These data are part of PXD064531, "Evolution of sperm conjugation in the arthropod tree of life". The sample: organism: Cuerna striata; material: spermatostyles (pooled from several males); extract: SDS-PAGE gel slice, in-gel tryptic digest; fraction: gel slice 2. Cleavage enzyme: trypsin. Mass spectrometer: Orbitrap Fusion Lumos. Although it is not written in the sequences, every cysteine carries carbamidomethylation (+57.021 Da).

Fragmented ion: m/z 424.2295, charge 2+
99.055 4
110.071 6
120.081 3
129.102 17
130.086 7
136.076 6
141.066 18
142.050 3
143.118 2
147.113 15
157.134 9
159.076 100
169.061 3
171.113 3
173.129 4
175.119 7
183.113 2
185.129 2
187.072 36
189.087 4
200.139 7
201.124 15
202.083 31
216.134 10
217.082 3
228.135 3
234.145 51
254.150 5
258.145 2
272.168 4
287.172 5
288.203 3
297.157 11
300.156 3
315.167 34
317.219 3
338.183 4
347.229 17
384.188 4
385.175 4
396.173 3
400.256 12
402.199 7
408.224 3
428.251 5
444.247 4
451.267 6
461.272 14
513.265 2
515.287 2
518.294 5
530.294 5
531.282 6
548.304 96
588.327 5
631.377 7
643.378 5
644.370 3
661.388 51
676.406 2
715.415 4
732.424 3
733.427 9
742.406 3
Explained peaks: y1-H2O 129.102, y1-NH3 130.086, y1 147.113, internal AL-CO 157.134, a2 159.076, b2-H2O 169.061, internal LS-CO 173.129, internal LS-H2O 183.113, internal AL 185.129, b2 187.072, internal NI-CO 200.139, internal LS 201.124, internal SN 202.083, y2-H2O 216.134, internal NI 228.135, y2 234.145, internal LSN-H2O 297.157, b3 300.156, internal LSN 315.167, y3 347.229, internal SNIS 402.199, internal LSNI 428.251, y4-NH3 444.247, y4 461.272, y5-H2O 530.294, y5-NH3 531.282, y5 548.304, y6-H2O 643.378, y6 661.388, y7 732.424
Interpretation: DALSNISK
Confidence: 99%
PTMs: none; Formula: C35H62N10O14; Intensity explained: 78%; Bond coverage: 7 of 7; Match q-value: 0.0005; Stretches of unproven order: none